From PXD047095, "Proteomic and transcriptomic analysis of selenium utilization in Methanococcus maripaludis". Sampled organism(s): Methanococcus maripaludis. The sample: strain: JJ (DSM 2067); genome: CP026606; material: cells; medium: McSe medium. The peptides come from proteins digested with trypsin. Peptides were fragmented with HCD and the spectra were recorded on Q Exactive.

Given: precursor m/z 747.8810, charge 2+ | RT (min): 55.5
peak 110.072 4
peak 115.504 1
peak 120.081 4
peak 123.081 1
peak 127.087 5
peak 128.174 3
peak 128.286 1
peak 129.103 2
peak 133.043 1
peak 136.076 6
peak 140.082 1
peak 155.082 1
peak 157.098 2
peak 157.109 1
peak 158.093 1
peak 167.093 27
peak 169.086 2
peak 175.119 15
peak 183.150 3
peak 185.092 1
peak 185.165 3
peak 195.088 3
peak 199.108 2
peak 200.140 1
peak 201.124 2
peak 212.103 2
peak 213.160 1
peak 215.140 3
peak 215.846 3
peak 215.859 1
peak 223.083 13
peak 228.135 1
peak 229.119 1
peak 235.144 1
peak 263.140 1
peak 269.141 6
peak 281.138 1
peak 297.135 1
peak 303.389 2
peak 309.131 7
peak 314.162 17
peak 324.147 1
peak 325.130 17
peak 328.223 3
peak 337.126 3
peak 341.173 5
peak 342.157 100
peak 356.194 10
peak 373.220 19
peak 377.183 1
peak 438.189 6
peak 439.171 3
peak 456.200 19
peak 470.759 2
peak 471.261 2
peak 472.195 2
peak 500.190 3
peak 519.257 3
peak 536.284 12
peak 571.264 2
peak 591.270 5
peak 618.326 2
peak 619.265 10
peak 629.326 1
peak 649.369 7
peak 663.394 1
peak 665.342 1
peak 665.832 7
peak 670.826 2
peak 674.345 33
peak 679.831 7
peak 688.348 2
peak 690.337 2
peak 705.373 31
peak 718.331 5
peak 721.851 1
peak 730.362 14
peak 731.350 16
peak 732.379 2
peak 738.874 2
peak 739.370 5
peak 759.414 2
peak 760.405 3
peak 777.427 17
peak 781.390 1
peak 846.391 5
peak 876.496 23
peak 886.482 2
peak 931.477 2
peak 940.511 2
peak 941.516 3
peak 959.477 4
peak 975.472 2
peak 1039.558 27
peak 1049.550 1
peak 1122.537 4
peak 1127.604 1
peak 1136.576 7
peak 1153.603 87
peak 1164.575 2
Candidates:
* FH(+57.02)NYVQLYPTR	likely
Precursor neutral mass: 1493.747 Da
Peak assignments: 110.072 immonium H; 120.081 immonium F; 136.076 immonium Y; 157.109 y1-H2O; 158.093 y1-NH3; 175.119 y1; 199.108 int(PT); 200.140 int(VQ-CO); 228.135 int(VQ); 235.144 int(YV-CO); 263.140 int(YV); 281.138 int(H(+57.02)N-CO); 309.131 int(H(+57.02)N); 314.162 a2; 324.147 b2-H2O; 342.157 b2; 356.194 y3-NH3; 373.220 y3; 377.183 int(NYV); 438.189 b3-H2O; 439.171 b3-NH3; 456.200 b3; 472.195 int(H(+57.02)NY); 519.257 y4-NH3; 536.284 y4; 571.264 int(H(+57.02)NYV); 591.270 a4; 619.265 b4; 649.369 y5; 665.342 y10-H2O++; 665.832 y10-NH3++; 674.345 y10++; 690.337 a5; 718.331 b5; 738.874 p-H2O++; 739.370 p-NH3++; 759.414 y6-H2O; 760.405 y6-NH3; 777.427 y6; 846.391 b6; 876.496 y7; 931.477 a7; 959.477 b7; 1039.558 y8; 1122.537 b8; 1136.576 y9-NH3; 1153.603 y9